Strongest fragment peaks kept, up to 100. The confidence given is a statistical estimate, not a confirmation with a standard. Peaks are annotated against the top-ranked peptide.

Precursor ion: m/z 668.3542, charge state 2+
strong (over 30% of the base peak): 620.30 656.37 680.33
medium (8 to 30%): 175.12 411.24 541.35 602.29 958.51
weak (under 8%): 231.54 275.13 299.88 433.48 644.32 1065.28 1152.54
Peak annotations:
| m/z | ion |
|---|---|
| 175.12 | y1 +R |
| 680.33 | y5 |
| 656.37 | b6 |
First choice: NKLVNSNDYIR
Confidence in the match: about even
Runners-up: nothing close
Observed mass: 1334.694 Da

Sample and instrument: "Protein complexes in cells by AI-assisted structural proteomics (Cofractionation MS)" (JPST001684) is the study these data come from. Sample species: Bacillus subtilis subsp. subtilis str. 168. Experimental condition: strain: 168. Digestion of the proteins employed trypsin. Data acquired on Q Exactive.